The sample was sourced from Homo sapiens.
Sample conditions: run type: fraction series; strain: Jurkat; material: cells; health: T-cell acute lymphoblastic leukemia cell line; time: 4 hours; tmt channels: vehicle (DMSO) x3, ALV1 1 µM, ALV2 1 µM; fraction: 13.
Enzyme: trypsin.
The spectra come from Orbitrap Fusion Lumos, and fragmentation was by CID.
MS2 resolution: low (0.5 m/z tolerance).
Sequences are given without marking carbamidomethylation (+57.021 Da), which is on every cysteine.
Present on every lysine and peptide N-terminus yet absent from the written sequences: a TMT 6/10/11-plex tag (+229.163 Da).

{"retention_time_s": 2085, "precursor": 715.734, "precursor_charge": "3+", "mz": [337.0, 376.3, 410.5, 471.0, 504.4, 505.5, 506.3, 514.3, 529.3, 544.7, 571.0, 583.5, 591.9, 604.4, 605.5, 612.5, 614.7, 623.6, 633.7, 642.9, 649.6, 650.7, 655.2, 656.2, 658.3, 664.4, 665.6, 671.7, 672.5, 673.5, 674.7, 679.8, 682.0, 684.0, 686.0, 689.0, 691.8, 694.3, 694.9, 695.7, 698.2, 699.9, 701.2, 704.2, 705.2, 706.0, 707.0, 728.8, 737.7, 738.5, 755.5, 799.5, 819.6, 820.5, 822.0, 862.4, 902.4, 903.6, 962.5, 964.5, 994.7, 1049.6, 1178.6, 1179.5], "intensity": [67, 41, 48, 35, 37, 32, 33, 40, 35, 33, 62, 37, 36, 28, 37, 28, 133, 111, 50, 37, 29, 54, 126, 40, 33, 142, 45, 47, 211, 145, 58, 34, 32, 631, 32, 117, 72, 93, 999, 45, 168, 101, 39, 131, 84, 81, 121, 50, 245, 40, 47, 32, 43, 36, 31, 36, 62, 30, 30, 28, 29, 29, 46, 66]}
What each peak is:
737.7,b12++
672.5,y4
698.2,b5
614.7,b10++
571.0,b9++
376.3,y1
514.3,b8++
504.4,y2
Match: RPASGQNSISVM(ox)PAQK
ID confidence: secure, 99%
Modified residues: oxidation on M12
Calculated monoisotopic mass: 2144.1778 Da
Backbone bonds with an ion: 7 of 15
Source protein: Serine/threonine-protein kinase Nek1 (NEK1, Q96PY6)
Position in protein: 292-307
Organism: Homo sapiens
Observed mass: 2144.180 Da
Stretches of unproven order: R1-G5, Q6-S8, V11-M12, P13-A14